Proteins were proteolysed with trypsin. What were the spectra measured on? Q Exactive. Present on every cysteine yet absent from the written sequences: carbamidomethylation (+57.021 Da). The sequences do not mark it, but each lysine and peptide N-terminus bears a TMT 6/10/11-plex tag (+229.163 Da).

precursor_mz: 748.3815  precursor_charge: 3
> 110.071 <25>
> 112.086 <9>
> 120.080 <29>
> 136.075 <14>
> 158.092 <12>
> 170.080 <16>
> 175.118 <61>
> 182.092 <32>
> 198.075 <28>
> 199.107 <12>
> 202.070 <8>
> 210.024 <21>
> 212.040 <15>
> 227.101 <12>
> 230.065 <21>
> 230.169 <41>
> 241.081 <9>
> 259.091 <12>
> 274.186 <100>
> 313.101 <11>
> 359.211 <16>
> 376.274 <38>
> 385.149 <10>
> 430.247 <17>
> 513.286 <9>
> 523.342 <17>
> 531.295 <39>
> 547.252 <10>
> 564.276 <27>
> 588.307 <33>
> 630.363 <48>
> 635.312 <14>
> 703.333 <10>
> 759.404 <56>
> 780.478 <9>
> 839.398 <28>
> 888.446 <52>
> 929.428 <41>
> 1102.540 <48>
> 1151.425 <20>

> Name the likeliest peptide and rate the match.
{"EATVQ[Deamidated]EVDVIPEDGAADVR": 0.98}

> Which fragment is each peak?
y2 (274.186), y1 (175.118), b5 (759.404), b6 (888.446), b8 (1102.540), b4 (630.363), tag ion (230.169), y9 (929.428), b3 (531.295), y6 (588.307), b2 (430.247), b1 (359.211), int. PE (227.101), y1-NH3 (158.092), int. Q[Deamidated]E (259.091), int. PE-CO (199.107), y7 (703.333), b3-H2O (513.286), int. Q[Deamidated]E-H2O (241.081), imm. R-NH3 (112.086)